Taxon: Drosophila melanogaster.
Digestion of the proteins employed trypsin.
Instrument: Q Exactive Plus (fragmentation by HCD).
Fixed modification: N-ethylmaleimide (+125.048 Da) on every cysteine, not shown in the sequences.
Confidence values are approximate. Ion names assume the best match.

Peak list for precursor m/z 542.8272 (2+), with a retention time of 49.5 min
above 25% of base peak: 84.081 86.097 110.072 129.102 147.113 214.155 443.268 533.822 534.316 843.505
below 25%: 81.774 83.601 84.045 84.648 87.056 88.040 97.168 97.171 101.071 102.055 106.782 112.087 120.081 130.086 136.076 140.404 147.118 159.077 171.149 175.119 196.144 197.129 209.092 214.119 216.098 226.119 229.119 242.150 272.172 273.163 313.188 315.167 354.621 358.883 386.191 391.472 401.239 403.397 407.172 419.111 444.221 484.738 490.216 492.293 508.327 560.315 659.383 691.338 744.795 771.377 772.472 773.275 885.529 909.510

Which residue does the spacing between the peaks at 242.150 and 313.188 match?
The gap amounts to 71.038; the matching residue is alanine (A) at residue mass 71.037.

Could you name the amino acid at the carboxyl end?
K, lysine.

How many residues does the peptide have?
Number of residues: 9.

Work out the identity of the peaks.
- 147.11: y1 +K
- 560.32: y4 +RQE
- 659.38: y5 +V
- 772.47: y6 +I
- 843.51: y7 +A
- 242.15: b2 +QL
- 313.19: b3 +A
- 129.10: y1-H2O
- 130.09: y1-NH3
- 101.07: a1
- 214.16: a2
- 533.82: prec-H2O²⁺
- 534.32: prec-NH3²⁺
- 84.05: immonium E-H2O
- 84.08: immonium K-NH3
- 86.10: immonium L/I
- 102.06: immonium E
- 112.09: immonium R-NH3

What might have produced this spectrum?
QLAIVRQEK, confident

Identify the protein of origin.
Spectrin alpha chain (alpha-Spec, P13395), residues 245 to 253.

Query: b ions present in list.
b2 and b3.

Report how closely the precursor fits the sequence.
The mass error is -0.2 ppm, as the calculated m/z is 542.8273.

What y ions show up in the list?
y1, y4, y5, y6 and y7.